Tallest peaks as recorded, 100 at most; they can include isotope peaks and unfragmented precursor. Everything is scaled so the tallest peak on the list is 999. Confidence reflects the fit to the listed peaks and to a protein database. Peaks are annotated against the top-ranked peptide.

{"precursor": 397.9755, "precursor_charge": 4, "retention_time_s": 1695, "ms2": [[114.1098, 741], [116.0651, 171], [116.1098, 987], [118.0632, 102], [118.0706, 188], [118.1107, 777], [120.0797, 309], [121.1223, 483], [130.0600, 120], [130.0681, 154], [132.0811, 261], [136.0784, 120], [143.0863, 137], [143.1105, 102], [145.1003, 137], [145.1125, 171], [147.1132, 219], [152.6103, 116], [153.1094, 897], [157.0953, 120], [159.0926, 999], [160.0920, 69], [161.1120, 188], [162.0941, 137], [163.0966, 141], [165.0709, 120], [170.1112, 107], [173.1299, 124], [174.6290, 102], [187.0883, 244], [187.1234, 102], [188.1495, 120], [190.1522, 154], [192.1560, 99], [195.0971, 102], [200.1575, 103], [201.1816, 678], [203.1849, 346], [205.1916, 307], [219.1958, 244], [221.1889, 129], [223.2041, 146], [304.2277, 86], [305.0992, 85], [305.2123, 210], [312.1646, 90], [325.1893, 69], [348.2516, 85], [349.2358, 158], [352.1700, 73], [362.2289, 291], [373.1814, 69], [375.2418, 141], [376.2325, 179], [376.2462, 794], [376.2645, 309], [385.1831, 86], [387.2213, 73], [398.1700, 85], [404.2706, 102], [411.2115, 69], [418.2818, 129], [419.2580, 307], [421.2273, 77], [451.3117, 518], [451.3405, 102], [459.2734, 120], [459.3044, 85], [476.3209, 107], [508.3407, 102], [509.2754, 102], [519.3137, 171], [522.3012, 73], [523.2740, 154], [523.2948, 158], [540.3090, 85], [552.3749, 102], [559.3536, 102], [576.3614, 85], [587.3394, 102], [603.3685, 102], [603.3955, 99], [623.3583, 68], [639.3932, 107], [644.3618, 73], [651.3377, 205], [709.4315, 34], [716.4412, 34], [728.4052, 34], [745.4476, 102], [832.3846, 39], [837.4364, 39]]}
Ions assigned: 451.31 (y1), 552.37 (y2), 639.39 (y3), 376.25 (b1), 523.29 (b2), 651.34 (b3), 837.44 (b4), 587.34 (b3-CH4SO), 348.25 (a1), 623.36 (a3), 159.09 (immonium W), 305.21 (intact tag), 114.11 (tag reporter), 116.11 (tag reporter), 118.11 (tag reporter), 121.12 (tag reporter)
Proposed peptide: [iTRAQ8plex]-AM[Oxidation]QWISTK[iTRAQ8plex]
Assignment confidence: very likely
Modifications: an iTRAQ 8-plex tag on the N-terminus, oxidation on M2 and an iTRAQ 8-plex tag on K8 | Elemental formula: C57[13C]14H117N17[15N]2O19S | Theoretical neutral mass: 1587.8904 Da | Matched intensity: 36% | Cleavages seen: 7 of 7 | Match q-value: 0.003 | Species: Felis catus | Neutral mass: 1587.873 Da

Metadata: The sample under study is from Felis catus. Peptides were produced with trypsin as the protease. Instrument of acquisition: TripleTOF 5600.